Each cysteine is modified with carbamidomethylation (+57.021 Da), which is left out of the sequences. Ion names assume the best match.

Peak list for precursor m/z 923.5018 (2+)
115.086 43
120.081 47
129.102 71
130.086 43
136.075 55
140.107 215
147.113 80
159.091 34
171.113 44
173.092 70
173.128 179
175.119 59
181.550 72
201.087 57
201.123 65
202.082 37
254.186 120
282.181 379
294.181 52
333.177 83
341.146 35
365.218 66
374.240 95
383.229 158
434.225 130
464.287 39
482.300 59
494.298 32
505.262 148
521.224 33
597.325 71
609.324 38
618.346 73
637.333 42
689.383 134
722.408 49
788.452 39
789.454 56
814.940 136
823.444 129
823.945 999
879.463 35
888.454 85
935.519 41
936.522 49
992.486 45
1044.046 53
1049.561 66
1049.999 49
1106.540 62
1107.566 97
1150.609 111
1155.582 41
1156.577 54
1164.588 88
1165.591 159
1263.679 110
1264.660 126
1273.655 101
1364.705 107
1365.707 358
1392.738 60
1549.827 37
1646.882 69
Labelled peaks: imm(F) (120.08); y1-H2O (129.10); y1-NH3 (130.09); y1 (147.11); a2 (173.13); b2 (201.12); y3 (333.18); internal PK[+56.0262]T-H2O (365.22); internal PK[+56.0262]T (383.23); y4 (434.23); b4-H2O (464.29); b4 (482.30); y5 (505.26); internal PK[+56.0262]TVD (597.33); y6 (618.35); y7 (689.38); y8 (788.45); y15^2 (823.44); y9 (935.52); y10 (1049.56); y11 (1164.59); y13 (1364.71)
Peptide call: TVPK[+56.0262]TVDNFVALATGEK
Chance of being right: 0.90
Error: +0.4 ppm
Backbone bonds with an ion: 12 of 16
Source protein: Peptidyl-prolyl cis-trans isomerase B (PPIB, P23284)
Position in protein: 68-84
Species: Homo sapiens
Precursor neutral mass: 1844.989 Da

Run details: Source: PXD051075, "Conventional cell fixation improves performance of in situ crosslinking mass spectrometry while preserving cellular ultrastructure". Species listed for the study: Escherichia coli and Homo sapiens. Experimental condition: strain: A549; material: cells; treatment: no fixation; dose: 1 mM labeling reagent; time: 30 min labeling; medium: Ham's F-12K with 10% FBS. Protease: trypsin. Recorded with HCD fragmentation (instrument: Orbitrap Eclipse).